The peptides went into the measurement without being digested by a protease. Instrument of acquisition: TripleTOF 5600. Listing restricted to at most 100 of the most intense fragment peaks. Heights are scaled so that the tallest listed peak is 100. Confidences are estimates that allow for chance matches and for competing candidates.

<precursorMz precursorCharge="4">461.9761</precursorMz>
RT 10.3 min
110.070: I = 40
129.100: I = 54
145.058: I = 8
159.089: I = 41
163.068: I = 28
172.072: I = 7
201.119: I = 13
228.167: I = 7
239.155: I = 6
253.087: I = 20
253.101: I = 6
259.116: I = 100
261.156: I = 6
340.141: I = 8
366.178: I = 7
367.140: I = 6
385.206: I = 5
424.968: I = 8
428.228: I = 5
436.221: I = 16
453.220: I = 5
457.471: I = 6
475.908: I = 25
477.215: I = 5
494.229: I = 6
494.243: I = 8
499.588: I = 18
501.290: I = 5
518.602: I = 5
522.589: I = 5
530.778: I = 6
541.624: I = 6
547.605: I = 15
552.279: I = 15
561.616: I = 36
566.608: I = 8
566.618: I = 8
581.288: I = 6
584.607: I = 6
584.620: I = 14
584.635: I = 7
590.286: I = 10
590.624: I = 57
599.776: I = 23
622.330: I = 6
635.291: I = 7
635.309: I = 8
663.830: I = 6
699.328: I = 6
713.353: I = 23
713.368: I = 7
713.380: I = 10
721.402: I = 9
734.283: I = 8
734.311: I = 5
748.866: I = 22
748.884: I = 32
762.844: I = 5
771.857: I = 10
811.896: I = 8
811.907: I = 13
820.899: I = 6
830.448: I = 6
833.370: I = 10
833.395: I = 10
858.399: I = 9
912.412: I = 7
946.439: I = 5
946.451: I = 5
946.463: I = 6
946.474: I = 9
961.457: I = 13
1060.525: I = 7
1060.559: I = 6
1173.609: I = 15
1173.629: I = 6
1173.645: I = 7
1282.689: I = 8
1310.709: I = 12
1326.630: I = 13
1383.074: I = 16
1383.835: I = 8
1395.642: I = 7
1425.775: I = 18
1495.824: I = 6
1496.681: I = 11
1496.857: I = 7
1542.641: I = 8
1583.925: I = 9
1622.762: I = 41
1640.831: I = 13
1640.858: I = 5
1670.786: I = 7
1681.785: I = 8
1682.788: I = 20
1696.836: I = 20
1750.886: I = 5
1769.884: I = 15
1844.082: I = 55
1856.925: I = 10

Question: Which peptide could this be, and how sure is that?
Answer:
#1 VKDLQHHCVIHDAWSG: 99%

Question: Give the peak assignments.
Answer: 110.070 imm. H, 145.058 y2-H2O, 159.089 imm. W, 163.068 y2, 228.167 b2, 340.141 int(HCV), 366.178 int(IHD), 457.471 precursor-H2O^4, 475.908 b12^3, 494.229 y9^2, 494.243 int(DLQH), 499.588 b13^3, 530.778 b9^2, 561.616 b14^3, 590.624 b15^3, 713.353 b12^2, 721.402 b6, 748.866 b13^2, 833.395 b14-NH3^2, 961.457 b8, 1060.525 b9, 1173.629 b10, 1282.689 a11, 1310.709 b11, 1682.788 b14, 1769.884 b15

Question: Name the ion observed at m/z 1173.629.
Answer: The identity of the m/z 1173.629 peak is b10: the first 10 residues (VKDLQHHCVI), charge 1+.

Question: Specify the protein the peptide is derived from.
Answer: Interleukin-6 receptor subunit alpha (IL6R, P08887), residues 270 to 285.